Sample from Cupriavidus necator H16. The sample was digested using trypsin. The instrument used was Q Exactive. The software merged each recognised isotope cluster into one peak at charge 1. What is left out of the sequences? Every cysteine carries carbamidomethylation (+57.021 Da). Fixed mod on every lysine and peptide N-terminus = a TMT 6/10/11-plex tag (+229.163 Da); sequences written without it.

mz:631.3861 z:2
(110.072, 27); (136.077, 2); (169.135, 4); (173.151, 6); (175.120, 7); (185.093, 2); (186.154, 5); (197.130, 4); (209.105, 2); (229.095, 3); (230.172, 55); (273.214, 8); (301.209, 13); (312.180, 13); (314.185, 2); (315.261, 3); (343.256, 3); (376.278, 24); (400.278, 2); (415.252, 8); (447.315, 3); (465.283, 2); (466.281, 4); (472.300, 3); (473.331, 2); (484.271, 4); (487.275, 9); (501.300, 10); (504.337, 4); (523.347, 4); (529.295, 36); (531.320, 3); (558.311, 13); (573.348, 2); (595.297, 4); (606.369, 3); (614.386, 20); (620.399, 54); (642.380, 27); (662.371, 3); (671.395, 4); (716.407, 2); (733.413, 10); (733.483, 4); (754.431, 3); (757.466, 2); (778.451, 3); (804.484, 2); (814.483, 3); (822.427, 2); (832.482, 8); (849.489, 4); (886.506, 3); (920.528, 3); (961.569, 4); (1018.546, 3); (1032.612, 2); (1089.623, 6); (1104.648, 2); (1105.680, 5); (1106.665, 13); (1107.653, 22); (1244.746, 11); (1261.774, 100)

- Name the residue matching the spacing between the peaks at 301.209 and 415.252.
  The two peaks differ by 114.043; this matches asparagine (N), residue mass 114.043.

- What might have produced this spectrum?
    ANNIPFK	0.99

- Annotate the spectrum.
  tag ion	230.172
a1	273.214
b1	301.209
y1	376.278
b2	415.252
a3	501.300
y2	523.347
b3	529.295
a4	614.386
y3	620.399
b4	642.380
y4	733.483
b6	886.506
y6	961.569
precursor	1261.774

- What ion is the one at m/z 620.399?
  The annotation at m/z 620.399 is y3, which stands for the last 3 residues (PFK), charge 1+.

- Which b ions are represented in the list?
  b1, b2, b3, b4 and b6.

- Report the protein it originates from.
  Histidine--tRNA ligase (hisS, Q0K963), residues 266 to 272.